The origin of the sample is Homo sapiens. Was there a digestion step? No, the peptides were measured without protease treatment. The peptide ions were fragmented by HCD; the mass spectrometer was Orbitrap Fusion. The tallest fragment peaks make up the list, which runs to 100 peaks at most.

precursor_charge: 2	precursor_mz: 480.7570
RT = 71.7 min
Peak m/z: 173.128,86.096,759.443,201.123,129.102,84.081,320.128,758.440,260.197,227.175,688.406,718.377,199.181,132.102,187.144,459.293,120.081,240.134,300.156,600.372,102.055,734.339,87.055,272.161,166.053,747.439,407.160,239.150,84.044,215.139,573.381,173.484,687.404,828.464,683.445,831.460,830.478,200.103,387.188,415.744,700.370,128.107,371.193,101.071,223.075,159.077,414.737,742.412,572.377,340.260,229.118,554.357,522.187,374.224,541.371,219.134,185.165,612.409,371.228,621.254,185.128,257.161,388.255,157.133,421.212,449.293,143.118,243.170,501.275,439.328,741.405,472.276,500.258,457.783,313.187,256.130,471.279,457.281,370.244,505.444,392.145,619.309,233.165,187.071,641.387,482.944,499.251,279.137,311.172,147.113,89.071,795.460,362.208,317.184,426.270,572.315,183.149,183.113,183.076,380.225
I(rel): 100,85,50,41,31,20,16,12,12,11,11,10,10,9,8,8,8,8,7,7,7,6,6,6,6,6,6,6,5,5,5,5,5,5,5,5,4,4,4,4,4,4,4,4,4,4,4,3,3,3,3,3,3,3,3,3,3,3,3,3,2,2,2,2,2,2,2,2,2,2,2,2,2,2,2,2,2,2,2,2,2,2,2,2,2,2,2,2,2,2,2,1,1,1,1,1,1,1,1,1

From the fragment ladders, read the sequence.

For the precursor at m/z 480.7570 in charge state 2+, the neutral mass is 959.499 Da.

Start at 19.018 (water plus a proton) and follow the y series from the C-terminus:
y1 166.053: +147.035 = M(+15.99)
y2 223.075: +57.022 = G
y3 320.128: +97.053 = P
y4 407.160: +87.032 = S
y5 522.187: +115.027 = D
y6 621.254: +99.067 = V
y7 734.339: +113.085 = L/I
Remainder from the last y ion to MH+: 226.17 = a gap consistent with L/I + L/I

b series, read from the N-terminus, beginning at a proton (1.007):
b2 227.175: +226.168 = a gap consistent with L/I + L/I
b3 340.260: +113.085 = L/I
b4 439.328: +99.068 = V
b5 554.357: +115.029 = D
b6 641.387: +87.030 = S
b8 795.460: +154.073 = a gap that fits G + P (order open)
Gap from the last b ion to MH+ - H2O: 147.04 = M(+15.99)

So far the sequence reads {226.168}LVDSPGM[+15.9949], with masses in place of the unread parts. Each L may be isoleucine.

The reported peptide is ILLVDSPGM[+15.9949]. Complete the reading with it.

The gap of 226.168 is IL, calculated 226.168.
The whole peptide comes to 959.500 Da, against 959.499 measured.

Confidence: secure, 99%
Fragment matches:
166.053 → y1+ +M[+15.9949]
223.075 → y2+ +G
320.128 → y3+ +P
407.160 → y4+ +S
522.187 → y5+ +D
621.254 → y6+ +V
734.339 → y7+ +L
227.175 → b2+ +IL
340.260 → b3+ +L
439.328 → b4+ +V
554.357 → b5+ +D
641.387 → b6+ +S
795.460 → b8+ +PG
102.055 → y1-CH4SO+
159.077 → y2-CH4SO+
256.130 → y3-CH4SO+
199.181 → a2+
86.096 → imm L/I
Probable second peptide in the scan: SLADIAQKL, charge 2, m/z 479.78; its peaks: y1+ 132.102, b2+ 201.123, y2+ 260.197, b3+ 272.161, b4+ 387.188, y3+ 388.255, y4+ 459.293, y5+ 572.377, y6+ 687.404, y7+ 758.440